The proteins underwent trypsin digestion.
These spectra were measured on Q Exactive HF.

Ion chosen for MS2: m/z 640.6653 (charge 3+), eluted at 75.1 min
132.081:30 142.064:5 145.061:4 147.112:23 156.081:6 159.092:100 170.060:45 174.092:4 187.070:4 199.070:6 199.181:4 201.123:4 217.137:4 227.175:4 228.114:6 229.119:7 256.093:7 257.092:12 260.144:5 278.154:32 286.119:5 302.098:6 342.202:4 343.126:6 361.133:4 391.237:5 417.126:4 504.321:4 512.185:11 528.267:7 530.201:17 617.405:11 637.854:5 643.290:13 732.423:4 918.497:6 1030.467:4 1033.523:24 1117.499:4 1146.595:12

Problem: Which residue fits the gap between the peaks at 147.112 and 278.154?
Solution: Gap: 131.042 | Match: methionine (M) | Residue mass: 131.040

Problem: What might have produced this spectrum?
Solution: WSGSEVKIDGEDLLIMK
Confidence: 99%

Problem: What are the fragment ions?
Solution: 145.061 = internal SG | 147.112 = y1 | 159.092 = Imm-W | 187.070 = internal GE | 199.181 = internal LL-CO | 201.123 = internal EV-CO | 227.175 = internal LL | 229.119 = internal EV | 260.144 = y2-H2O | 278.154 = y2 | 302.098 = internal DGE | 342.202 = internal DLL | 361.133 = internal SGSE | 391.237 = y3 | 417.126 = internal DGED | 504.321 = y4 | 617.405 = y5 | 637.854 = y11^2+ | 643.290 = b12-H2O^2+ | 918.497 = y8 | 1033.523 = y9 | 1146.595 = y10